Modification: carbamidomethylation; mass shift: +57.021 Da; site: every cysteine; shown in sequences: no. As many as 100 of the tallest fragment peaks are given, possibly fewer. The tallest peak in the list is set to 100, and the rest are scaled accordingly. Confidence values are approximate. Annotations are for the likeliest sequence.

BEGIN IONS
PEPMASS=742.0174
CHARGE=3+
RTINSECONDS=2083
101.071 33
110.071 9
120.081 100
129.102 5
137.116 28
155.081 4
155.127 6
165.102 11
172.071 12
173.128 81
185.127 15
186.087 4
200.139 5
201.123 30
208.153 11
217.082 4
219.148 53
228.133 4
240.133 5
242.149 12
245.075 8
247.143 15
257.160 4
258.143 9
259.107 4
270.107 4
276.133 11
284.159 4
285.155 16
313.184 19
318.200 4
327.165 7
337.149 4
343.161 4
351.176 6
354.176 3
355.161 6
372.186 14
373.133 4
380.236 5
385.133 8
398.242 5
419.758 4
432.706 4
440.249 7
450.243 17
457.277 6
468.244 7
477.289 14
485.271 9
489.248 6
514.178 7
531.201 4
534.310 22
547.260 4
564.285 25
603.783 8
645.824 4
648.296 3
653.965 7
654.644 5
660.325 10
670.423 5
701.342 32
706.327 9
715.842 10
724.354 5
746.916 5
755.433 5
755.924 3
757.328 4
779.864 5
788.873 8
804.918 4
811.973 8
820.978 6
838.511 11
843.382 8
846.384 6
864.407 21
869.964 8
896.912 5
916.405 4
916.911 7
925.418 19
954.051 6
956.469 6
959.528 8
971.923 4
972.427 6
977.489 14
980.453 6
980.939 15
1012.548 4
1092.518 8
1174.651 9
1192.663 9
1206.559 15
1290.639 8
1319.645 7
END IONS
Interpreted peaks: imm(Q) (101.071); imm(H) (110.071); imm(F) (120.081); y(1) (185.127); QG internal (186.087); LN-CO internal (200.139); TD internal (217.082); a(2) (219.148); LN internal (228.133); QL internal (242.149); DE internal (245.075); b(2) (247.143); FQ internal (276.133); y(2) (313.184); LND internal (343.161); y(5)^2 (351.176); DEQ internal (373.133); y(6)^2 (432.706); y(3) (450.243); y(7)^2 (489.248); y(4)-NH3 (547.260); y(4) (564.285); y(9)^2 (603.783); b(6) (648.296); y(10)^2 (660.325); y(5) (701.342); y(11)-NH3^2 (715.842); y(11)^2 (724.354); y(12)-H2O^2 (779.864); y(12)^2 (788.873); y(13)^2 (846.384); y(6) (864.407); y(14)^2 (896.912); y(15)-NH3^2 (916.911); y(15)^2 (925.418); y(7) (977.489); y(16)-H2O^2 (980.453); y(16)-NH3^2 (980.939); y(8) (1092.518); y(9) (1206.559); y(10) (1319.645)
Peptide call: VFQGTDEQLNDLYHNHQR(+10) (99%)
PTMs: a heavy SILAC label on R18 | Formula: C89[13C]6H140N26[15N]4O32 | Mass error: -1.3 ppm | Matched intensity: 52% | Protein: DNA repair protein RAD50 (RAD50, Q92878) | Residues: 296-313 | Taxon: Homo sapiens | Measured neutral mass: 2223.030 Da

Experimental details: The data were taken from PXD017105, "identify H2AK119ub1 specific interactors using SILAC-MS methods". Organism: Homo sapiens. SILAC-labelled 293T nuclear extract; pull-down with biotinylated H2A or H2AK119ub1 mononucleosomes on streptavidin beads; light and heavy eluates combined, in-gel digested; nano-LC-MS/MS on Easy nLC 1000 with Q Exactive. The sample: strain: HEK293T; material: nuclear extract pull-down; extract: mononucleosome pull-down, in-gel digest; bait: H2AK119ub1 mononucleosome and unmodified H2A mononucleosome mixed. The proteins were cleaved with trypsin. Instrument used: Q Exactive. Fragmentation used: HCD.